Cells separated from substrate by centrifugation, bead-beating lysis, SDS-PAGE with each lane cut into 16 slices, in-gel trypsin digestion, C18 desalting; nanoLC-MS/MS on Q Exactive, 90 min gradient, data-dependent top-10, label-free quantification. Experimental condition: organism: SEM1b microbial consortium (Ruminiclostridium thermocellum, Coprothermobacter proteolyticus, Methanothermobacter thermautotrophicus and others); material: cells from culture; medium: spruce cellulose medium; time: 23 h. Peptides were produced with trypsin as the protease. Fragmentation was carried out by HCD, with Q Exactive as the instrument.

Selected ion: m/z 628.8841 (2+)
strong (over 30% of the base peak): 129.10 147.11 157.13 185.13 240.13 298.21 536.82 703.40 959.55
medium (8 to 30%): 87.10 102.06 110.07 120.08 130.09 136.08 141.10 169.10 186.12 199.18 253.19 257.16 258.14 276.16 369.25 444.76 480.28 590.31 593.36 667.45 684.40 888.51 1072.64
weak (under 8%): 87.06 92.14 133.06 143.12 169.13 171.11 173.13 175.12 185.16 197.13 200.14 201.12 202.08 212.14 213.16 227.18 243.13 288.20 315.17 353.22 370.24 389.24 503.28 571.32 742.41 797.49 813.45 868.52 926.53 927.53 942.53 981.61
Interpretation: ALIAK[Carbamidomethyl]ISNLEK, probable, 90%
Molecular formula: C56H101N15O17
Mass error: +2.9 ppm
Taxon: Acetivibrio thermocellus
Precursor neutral mass: 1255.754 Da
Annotated peaks: a2 = 157.13, b2 = 185.13, y8 = 959.55, y1-H2O = 129.10, y1 = 147.11, y6 = 703.40, b3 = 298.21, y9(2+) = 536.82, y9 = 1072.64, y1-NH3 = 130.09, y5 = 590.31, y7 = 888.51, y2-H2O = 258.14, y8(2+) = 480.28, y2 = 276.16, imm E = 102.06, internal-LI-CO = 199.18, b6 = 667.45, y7(2+) = 444.76, b4 = 369.25, y10(2+) = 593.36, internal-AK[Carbamidomethyl] = 257.16, y4 = 503.28, b8 = 868.52, internal-IAK[Carbamidomethyl] = 370.24, internal-ISN = 315.17, b9 = 981.61, y3 = 389.24, internal-IS-CO = 173.13, internal-LI = 227.18, internal-IS = 201.12, internal-SN = 202.08, imm N = 87.06, y8-NH3 = 942.53, internal-LE = 243.13